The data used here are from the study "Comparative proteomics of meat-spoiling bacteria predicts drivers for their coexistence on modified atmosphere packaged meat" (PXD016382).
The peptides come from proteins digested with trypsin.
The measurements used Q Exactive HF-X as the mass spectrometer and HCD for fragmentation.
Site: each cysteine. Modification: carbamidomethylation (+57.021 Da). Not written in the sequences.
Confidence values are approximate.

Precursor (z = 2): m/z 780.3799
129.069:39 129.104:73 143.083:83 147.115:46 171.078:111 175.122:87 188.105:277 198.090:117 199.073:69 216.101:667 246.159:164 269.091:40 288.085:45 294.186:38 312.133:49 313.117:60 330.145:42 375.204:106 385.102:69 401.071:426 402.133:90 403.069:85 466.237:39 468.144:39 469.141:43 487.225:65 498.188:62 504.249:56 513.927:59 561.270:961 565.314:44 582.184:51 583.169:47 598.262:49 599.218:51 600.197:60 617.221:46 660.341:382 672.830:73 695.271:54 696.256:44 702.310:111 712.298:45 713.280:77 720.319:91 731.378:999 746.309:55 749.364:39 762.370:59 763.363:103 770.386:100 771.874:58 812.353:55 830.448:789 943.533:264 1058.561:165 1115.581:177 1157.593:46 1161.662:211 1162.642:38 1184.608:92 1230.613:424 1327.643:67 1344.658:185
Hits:
1) NTNN[Deamidated]GDIVAVGEEAR [0.99]
PTMs: deamidation on N4
Formula: C62H102N20O27
Error: +14.7 ppm
Explained intensity: 72%
Bond coverage: 13 of 14
Taxon: Carnobacterium maltaromaticum
Precursor neutral mass: 1558.745 Da
Fragment assignments: y1 (175.122) | a2 (188.105) | b2-H2O (198.090) | b2-NH3 (199.073) | b2 (216.101) | y2 (246.159) | int. N[Deamidated]GD (288.085) | b3-H2O (312.133) | b3-NH3 (313.117) | b3 (330.145) | y3 (375.204) | int. NN[Deamidated]GD (402.133) | y4-NH3 (487.225) | y4 (504.249) | y5 (561.270) | b6-H2O (599.218) | b6-NH3 (600.197) | b6 (617.221) | y6 (660.341) | y13++ (672.830) | b7-H2O (712.298) | b7-NH3 (713.280) | y7 (731.378) | b8-NH3 (812.353) | y8 (830.448) | y9 (943.533) | y10 (1058.561) | y11 (1115.581) | y12 (1230.613) | y13 (1344.658)